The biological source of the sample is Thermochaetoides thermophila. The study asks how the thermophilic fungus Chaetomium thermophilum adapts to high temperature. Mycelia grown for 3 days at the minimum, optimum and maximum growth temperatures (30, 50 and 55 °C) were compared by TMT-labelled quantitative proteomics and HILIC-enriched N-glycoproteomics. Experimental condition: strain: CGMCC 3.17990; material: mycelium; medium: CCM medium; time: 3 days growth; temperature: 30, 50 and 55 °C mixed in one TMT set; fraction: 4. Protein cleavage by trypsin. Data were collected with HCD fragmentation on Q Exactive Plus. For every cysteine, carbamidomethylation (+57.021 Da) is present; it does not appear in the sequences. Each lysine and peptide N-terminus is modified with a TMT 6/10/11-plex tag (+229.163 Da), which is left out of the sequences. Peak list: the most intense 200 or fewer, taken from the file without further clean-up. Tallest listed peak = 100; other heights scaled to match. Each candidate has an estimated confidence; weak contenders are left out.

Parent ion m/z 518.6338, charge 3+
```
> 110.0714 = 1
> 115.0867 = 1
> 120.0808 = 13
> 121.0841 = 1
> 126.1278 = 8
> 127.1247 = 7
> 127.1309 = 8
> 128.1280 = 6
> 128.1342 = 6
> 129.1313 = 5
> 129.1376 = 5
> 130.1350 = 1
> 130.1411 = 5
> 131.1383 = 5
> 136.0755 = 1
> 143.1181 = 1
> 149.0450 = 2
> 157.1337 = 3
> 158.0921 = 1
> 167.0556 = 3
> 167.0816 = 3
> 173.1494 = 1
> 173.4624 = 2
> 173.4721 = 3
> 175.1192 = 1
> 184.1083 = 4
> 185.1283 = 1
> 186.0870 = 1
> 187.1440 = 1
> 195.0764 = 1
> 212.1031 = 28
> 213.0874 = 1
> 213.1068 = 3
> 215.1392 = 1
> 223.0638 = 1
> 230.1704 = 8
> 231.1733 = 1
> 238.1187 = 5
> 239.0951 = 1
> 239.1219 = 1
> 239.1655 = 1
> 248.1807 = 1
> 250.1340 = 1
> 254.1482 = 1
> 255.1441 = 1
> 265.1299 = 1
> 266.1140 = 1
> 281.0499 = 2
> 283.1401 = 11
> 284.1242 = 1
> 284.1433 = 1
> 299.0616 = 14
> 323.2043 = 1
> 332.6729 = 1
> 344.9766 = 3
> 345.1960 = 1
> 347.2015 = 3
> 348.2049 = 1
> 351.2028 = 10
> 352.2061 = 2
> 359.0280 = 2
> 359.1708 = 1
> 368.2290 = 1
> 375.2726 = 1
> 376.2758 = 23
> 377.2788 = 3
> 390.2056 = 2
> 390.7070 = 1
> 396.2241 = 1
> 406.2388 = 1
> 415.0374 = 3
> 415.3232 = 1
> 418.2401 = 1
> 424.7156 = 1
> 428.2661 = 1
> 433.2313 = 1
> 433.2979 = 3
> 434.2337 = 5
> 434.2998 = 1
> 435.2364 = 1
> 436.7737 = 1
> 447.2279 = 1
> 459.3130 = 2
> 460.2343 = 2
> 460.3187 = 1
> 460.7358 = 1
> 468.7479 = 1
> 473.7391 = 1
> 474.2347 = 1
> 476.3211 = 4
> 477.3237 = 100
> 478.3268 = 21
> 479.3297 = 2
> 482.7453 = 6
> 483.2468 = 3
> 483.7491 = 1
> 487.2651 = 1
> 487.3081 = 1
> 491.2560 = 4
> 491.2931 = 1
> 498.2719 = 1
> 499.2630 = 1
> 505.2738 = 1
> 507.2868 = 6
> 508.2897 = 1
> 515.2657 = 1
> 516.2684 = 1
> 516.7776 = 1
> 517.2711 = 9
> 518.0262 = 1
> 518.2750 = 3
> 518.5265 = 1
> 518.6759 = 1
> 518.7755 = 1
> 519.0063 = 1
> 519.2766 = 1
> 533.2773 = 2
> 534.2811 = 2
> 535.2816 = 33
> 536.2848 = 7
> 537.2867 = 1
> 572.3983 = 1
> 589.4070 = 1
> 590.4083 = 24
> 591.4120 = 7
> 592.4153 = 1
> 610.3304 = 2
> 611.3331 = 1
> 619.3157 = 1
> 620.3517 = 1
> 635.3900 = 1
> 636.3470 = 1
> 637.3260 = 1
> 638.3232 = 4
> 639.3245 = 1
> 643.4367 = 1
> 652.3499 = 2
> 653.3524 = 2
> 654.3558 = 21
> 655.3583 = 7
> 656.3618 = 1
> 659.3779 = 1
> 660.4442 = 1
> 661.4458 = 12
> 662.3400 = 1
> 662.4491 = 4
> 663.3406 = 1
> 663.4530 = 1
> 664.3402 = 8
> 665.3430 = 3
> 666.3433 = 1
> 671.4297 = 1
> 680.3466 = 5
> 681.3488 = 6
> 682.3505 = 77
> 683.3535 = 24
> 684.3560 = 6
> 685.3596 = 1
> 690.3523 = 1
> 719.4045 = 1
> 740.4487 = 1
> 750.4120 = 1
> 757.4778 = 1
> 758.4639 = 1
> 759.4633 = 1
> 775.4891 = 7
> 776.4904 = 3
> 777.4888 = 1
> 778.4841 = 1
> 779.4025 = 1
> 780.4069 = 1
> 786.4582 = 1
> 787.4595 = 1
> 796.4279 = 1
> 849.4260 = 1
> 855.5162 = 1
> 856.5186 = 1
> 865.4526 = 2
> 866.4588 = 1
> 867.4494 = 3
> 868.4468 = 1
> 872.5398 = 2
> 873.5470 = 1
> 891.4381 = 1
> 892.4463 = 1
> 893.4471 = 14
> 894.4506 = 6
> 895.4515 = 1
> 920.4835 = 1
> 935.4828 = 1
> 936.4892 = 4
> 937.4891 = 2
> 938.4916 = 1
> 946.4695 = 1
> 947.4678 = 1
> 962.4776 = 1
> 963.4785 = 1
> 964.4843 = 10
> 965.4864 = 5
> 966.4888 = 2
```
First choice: NSPTYTALTK [strong, 90%]
Chemical formula: C64[13C]8H118N14[15N]2O21; Error: -4.6 ppm; Share of listed intensity explained: 34%; Cleavages seen: 4 of 9; Protein's organism: Chaetomium thermophilum; Order taken from the database: N1-T6
Ions assigned:
reporter ion	126.1278
reporter ion	127.1247
reporter ion	127.1309
reporter ion	128.1280
reporter ion	128.1342
reporter ion	129.1313
reporter ion	129.1376
reporter ion	130.1350
reporter ion	130.1411
reporter ion	131.1383
immonium Y	136.0755
intact tag	230.1704
intact tag 13C	231.1733
y_2++	239.1655
y_1	376.2758
y_1 13C	377.2788
y_2-H2O	459.3130
y_2-H2O 13C	460.3187
y_2	477.3237
y_2 13C	478.3268
y_2 13C2	479.3297
y_3-H2O	572.3983
y_3	590.4083
y_3 13C	591.4120
y_3 13C2	592.4153
y_4-H2O	643.4367
y_4	661.4458
y_4 13C	662.4491
y_4 13C2	663.4530
b_7-NH3	947.4678